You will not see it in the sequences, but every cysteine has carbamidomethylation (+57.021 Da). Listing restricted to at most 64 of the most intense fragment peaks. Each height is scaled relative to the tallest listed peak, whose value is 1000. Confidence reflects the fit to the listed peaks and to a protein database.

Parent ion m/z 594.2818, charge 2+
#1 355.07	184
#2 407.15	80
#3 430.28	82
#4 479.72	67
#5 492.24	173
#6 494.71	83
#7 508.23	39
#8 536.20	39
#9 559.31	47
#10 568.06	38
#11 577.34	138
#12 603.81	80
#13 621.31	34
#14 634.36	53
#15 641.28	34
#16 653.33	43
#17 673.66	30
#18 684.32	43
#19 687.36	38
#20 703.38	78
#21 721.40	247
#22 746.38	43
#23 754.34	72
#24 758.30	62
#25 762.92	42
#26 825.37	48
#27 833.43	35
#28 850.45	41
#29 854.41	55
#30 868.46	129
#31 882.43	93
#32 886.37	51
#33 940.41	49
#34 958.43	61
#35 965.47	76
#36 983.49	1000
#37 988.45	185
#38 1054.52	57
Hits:
* TKLSFGSFDAD	99%
Calculated monoisotopic mass: 1186.5506 Da; Precursor error: -1.3 ppm; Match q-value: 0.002; Observed mass: 1186.549 Da
Annotation: [(492.24, "b9++"), (536.20, "y5-H2O"), (577.34, "b5"), (634.36, "b6"), (703.38, "b7-H2O"), (721.40, "b7"), (758.30, "y7"), (850.45, "b8-H2O"), (868.46, "b8"), (940.41, "y9-H2O"), (958.43, "y9"), (965.47, "b9-H2O"), (983.49, "b9"), (1054.52, "b10")]

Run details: Taxon: Arabidopsis thaliana. Sample conditions: material: rosette leaf, StrepTactin affinity eluate. Protein cleavage by trypsin. Note that the instrument was Q Exactive.